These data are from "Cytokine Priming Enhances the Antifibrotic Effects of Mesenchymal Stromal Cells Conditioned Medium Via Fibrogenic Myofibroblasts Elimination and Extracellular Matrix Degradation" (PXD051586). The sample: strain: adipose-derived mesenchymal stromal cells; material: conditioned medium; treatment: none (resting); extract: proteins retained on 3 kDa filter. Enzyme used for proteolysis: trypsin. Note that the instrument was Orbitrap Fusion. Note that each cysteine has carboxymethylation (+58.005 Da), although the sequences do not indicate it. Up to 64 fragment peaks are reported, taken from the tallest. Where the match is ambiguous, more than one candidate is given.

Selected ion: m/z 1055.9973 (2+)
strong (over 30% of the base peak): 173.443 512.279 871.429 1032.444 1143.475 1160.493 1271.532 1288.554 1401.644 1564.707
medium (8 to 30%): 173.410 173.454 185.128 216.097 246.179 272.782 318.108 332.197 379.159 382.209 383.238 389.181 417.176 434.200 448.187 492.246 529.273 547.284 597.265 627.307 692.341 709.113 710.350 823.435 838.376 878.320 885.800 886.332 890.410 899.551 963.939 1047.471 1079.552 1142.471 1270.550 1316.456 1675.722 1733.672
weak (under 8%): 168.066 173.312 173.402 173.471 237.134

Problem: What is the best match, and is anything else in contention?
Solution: IAFSQYLQQCPFDEHVK (99%)

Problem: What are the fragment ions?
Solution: b2 at 185.128; internal SQ at 216.097; internal HV at 237.134; y2 at 246.179; b3 at 332.197; internal SQY at 379.159; y3 at 383.238; internal AFSQ at 434.200; internal SQYL at 492.246; y4 at 512.279; b5-18 at 529.273; b5 at 547.284; y5 at 627.307; b6-18 at 692.341; b6 at 710.350; b7 at 823.435; y13-17^2 at 838.376; y7 at 871.429; y14^2 at 890.410; y15^2 at 963.939; y8 at 1032.444; parent-17^2 at 1047.471; b9 at 1079.552; y9-17 at 1143.475; y9 at 1160.493; y10-18 at 1270.550; y10-17 at 1271.532; y10 at 1288.554; y11 at 1401.644; y12 at 1564.707; y13-17 at 1675.722

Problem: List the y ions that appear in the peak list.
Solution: y2, y3, y4, y5, y7, y8, y9, y10, y11, y12, y14 and y15.

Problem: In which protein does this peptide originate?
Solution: Albumin (ALB, P02769, Bos taurus), residues 49 to 65.

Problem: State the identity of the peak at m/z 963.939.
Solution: The signal at m/z 963.939 is annotated y15^2: the last 15 residues (FSQYLQQCPFDEHVK), charge 2+.

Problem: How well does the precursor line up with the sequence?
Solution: The calculated m/z equals 1055.9988; accordingly, the error equals -1.4 ppm.